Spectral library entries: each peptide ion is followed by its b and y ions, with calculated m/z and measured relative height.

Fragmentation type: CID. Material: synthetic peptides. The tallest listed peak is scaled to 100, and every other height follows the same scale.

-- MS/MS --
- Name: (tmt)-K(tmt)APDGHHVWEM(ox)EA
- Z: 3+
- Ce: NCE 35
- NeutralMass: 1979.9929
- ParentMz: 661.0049
No.	M/Z	Rel. Int.	label
1	329.7362	8	b2 2+
2	366.1329	11	y3
3	435.7761	50	b4 2+
4	464.2868	3	b5 2+
5	495.1755	6	y4
6	527.7242	3	y8 2+
7	532.8163	31	b6 2+
8	587.4281	17	b1
9	601.3458	100	b7 2+
10	650.8799	72	b8 2+
11	681.2549	17	y5
12	743.9196	47	b9 2+
13	780.3232	8	y6
14	808.4409	72	b10 2+
15	870.5449	8	b4
16	881.9586	8	b11 2+
17	917.3822	8	y7
18	1064.6252	3	b6
19	1111.4625	8	y9

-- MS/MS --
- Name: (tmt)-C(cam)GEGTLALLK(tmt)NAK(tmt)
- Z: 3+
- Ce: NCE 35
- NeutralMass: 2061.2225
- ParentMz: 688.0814
No.	M/Z	Rel. Int.	label
1	376.2757	50	y1
2	390.2009	23	b1
3	447.3128	36	y2
4	561.3558	59	y3
5	576.2649	50	b3
6	608.4131	27	y7 2+
7	633.2864	9	b4
8	664.9551	27	y8 2+
9	715.4789	9	y9 2+
10	734.3340	23	b5
11	743.9897	64	y10 2+
12	751.4443	100	b10 2+
13	808.4658	82	b11 2+
14	837.0217	55	y12 2+
15	843.9843	41	b12 2+
16	847.4181	18	b6
17	918.6136	95	y4
18	1031.6978	59	y5
19	1144.7819	27	y6
20	1215.8190	5	y7

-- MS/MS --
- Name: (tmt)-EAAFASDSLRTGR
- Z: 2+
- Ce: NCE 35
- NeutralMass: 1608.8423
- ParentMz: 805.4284
No.	M/Z	Rel. Int.	label
1	333.1881	4	y3
2	345.2063	4	y6 2+
3	359.2128	14	b1
4	430.2499	8	b2
5	501.2870	12	b3
6	602.3733	4	y5
7	626.3256	28	y12 2+
8	639.3380	4	b10 2+
9	648.3555	16	b4
10	689.4053	70	y6
11	718.3726	4	b12 2+
12	719.3926	34	b5
13	891.4643	6	y8
14	921.4515	100	b7
15	962.5014	4	y9
16	1008.4836	4	b8
17	1109.5698	4	y10
18	1121.5676	4	b9
19	1180.6069	4	y11
20	1251.6440	8	y12
21	1277.6687	6	b10
22	1435.7379	8	b12

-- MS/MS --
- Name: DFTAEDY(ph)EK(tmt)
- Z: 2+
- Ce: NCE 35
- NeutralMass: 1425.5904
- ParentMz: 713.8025
No.	M/Z	Rel. Int.	label
1	263.1026	7	b2
2	364.1503	17	b3
3	376.2757	47	y1
4	432.1911	3	y4 2+
5	435.1874	9	b4
6	496.7124	9	y5 2+
7	505.3183	43	y2
8	532.2310	23	y6 2+
9	564.2300	29	b5
10	582.7548	100	y7 2+
11	656.2890	16	y8 2+
12	679.2570	15	b6
13	748.3480	38	y3
14	863.3749	96	y4
15	922.2866	18	b7
16	992.4175	19	y5
17	1051.3292	22	b8
18	1063.4546	36	y6
19	1164.5023	4	y7

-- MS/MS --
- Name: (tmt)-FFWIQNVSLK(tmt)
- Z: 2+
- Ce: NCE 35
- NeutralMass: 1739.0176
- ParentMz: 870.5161
No.	M/Z	Rel. Int.	label
1	376.2757	66	y1
2	377.2386	66	b1
3	459.2845	1	y6 2+
4	489.3598	33	y2
5	524.3070	70	b2
6	576.3918	67	y3
7	675.4603	42	y4
8	710.3864	100	b3
9	789.5032	90	y5
10	823.4704	84	b4
11	917.5618	82	y6
12	951.5290	48	b5
13	1030.6458	67	y7
14	1065.5719	42	b6
15	1164.6404	55	b7
16	1216.7251	67	y8
17	1251.6724	17	b8
18	1363.7936	61	y9
19	1364.7565	32	b9

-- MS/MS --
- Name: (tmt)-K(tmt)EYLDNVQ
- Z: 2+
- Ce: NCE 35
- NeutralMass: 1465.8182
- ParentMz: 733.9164
No.	M/Z	Rel. Int.	label
1	246.1448	1	y2
2	360.1878	1	y3
3	496.8127	5	b4 2+
4	554.3262	87	b5 2+
5	587.4281	4	b1
6	588.2988	3	y5
7	611.3476	59	b6 2+
8	660.8818	100	b7 2+
9	716.4707	29	b2
10	879.5340	3	b3
11	880.4047	2	y7
12	992.6181	2	b4
13	1107.6450	3	b5
14	1221.6880	3	b6
15	1320.7563	4	b7